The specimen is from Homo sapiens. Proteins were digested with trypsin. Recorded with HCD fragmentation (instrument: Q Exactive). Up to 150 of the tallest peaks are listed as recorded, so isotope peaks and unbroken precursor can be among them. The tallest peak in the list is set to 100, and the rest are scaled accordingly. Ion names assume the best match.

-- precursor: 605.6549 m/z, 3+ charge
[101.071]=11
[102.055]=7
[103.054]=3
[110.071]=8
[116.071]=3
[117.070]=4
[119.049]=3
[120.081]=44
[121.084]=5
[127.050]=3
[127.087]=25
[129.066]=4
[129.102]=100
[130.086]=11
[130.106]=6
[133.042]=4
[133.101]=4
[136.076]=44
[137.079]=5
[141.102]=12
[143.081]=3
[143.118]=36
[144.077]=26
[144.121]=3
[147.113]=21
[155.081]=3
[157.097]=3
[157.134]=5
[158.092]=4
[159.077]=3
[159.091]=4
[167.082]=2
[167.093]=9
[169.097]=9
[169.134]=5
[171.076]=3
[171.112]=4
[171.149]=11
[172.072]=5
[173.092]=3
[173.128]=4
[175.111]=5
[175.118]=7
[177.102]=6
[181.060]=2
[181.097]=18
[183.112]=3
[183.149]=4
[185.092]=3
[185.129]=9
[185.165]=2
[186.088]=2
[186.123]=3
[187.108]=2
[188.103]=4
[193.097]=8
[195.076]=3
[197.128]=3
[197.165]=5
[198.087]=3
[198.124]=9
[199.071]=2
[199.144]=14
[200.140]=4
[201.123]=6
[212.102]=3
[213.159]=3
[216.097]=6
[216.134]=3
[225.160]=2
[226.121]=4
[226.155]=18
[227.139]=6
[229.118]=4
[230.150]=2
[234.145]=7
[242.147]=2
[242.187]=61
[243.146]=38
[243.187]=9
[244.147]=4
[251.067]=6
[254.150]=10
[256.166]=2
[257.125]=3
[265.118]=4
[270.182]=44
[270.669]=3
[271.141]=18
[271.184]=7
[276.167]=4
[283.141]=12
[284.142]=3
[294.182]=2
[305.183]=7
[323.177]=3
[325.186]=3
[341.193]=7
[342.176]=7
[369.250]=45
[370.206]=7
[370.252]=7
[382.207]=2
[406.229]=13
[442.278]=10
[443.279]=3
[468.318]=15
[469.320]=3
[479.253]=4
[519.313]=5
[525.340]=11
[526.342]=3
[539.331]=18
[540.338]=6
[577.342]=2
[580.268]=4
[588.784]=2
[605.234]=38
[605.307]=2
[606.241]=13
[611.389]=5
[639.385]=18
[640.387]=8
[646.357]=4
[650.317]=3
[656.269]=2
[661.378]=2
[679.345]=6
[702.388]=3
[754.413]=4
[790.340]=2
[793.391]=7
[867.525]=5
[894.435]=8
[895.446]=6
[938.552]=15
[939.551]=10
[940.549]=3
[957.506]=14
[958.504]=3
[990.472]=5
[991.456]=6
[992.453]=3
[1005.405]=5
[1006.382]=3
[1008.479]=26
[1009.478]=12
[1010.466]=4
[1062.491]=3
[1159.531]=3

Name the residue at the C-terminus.
It is lysine (K).

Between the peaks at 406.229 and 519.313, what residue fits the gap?
Observed difference: 113.084. Matching residue: leucine or isoleucine (L/I). Residue mass: 113.084.

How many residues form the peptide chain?
It contains 17 residues.

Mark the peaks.
129.102: a1, 130.086: y1-NH3, 130.106: a1 13C, 133.042: imm. C(cam), 147.113: y1, 157.097: b1, 216.134: y2-H2O, 234.145: y2, 242.187: a2, 243.187: a2 13C, 256.166: int(VVG), 270.182: b2, 271.141: int(VGN), 271.184: b2 13C, 283.141: int(NPA), 284.142: int(NPA) 13C, 305.183: y3, 369.250: b3, 370.206: int(VVGN), 370.252: b3 13C, 406.229: y4, 468.318: b4, 469.320: b4 13C, 519.313: y5, 525.340: b5, 526.342: b5 13C, 580.268: y11-NH3^2+, 588.784: y11^2+, 611.389: a6, 639.385: b6, 640.387: b6 13C, 679.345: y6, 793.391: y7, 894.435: y8, 895.446: y8 13C, 990.472: y9-H2O, 991.456: y9-NH3, 992.453: y9-NH3 13C, 1008.479: y9, 1009.478: y9 13C, 1062.491: y10-NH3, 1159.531: y11-NH3

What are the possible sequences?
[Carbamidomethyl]-VIVVGNPANTNC[Carbamidomethyl]LTASK (fairly confident, 90%)

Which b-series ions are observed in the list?
b1, b2, b3, b4, b5 and b6.

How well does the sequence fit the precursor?
Since the calculated m/z is 605.6525, the error works out to +4.0 ppm.

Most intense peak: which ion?
mz=129.102; ion=a1; description=the first residue (V), charge 1+, minus CO

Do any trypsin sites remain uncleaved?
No missed cleavages.